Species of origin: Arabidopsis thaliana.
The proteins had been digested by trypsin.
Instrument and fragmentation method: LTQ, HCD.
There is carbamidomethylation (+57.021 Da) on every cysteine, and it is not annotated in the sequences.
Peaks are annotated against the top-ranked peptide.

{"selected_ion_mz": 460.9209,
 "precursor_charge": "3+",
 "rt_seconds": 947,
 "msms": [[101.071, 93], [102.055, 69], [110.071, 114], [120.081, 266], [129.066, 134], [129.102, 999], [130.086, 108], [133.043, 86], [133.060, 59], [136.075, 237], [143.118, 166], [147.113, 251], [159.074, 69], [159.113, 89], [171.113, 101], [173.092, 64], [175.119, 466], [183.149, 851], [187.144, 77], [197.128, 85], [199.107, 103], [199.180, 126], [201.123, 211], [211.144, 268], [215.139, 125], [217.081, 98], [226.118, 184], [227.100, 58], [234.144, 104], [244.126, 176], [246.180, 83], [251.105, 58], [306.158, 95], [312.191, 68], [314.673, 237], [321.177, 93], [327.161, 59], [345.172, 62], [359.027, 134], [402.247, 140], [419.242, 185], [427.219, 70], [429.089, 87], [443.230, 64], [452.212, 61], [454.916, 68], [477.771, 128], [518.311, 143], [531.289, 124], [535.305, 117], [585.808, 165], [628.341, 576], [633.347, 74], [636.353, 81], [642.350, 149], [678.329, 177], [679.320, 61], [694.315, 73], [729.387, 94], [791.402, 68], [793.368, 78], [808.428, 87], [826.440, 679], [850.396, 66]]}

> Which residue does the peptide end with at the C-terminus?
R, that is, arginine.

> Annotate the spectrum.
175.12: y1 +R
402.25: y3 +LN
531.29: y4 +E
628.34: y5 +P
314.67: y5^2
729.39: y6 +T
826.44: y7 +P
477.77: y8^2 +K
585.81: y10^2 +TD
642.35: y11^2 +L
211.14: b2 +PL
312.19: b3 +T
427.22: b4 +D
306.16: y5-17^2
808.43: y7-18
633.35: y11-18^2
183.15: a2
454.92: precursor-18^3
171.11: int. PT-28
187.14: int. LT-28
197.13: int. LT-18
199.11: int. PT
215.14: int. LT
217.08: int. TD
102.06: Imm-E

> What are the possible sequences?
* PLTDKPTPELNR [0.99]

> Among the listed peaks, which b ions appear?
b2, b3 and b4.

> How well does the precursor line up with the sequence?
Against the calculated m/z of 460.9209, the error is 0.0 ppm.